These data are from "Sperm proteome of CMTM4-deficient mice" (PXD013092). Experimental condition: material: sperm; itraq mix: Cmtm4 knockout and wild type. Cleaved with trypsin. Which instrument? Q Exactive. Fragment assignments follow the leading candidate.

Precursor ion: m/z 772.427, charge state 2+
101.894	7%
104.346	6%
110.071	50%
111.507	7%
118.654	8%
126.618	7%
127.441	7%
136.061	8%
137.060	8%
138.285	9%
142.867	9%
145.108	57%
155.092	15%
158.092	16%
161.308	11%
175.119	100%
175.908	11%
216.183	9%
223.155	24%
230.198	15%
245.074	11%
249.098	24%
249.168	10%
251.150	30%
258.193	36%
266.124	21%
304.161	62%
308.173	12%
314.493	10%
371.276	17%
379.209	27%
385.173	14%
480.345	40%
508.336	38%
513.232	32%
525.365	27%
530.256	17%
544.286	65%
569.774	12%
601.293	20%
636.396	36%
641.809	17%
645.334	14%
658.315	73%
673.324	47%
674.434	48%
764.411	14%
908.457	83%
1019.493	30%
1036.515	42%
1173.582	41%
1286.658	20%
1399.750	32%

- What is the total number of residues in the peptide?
  It contains 12 residues.

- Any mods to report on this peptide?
  Yes. Mods: an iTRAQ 4-plex tag on the N-terminus.

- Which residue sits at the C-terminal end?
  R, arginine.

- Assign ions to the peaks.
  110.071 (H immonium) | 145.108 (tag ion) | 158.092 (y1-NH3) | 175.119 (y1) | 223.155 (int. LH-CO) | 230.198 (a1) | 251.150 (int. LH) | 258.193 (b1) | 266.124 (int. HQ) | 304.161 (y2) | 308.173 (int. HLG) | 371.276 (b2) | 379.209 (int. LHQ) | 480.345 (a3) | 508.336 (b3) | 513.232 (y4-NH3) | 530.256 (y4) | 601.293 (y5) | 636.396 (b4) | 658.315 (y6) | 908.457 (y8) | 1019.493 (y9-NH3) | 1036.515 (y9) | 1173.582 (y10) | 1286.658 (y11)

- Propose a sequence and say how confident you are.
  (+144.10)-ILHQHLGAPEER, probability 0.99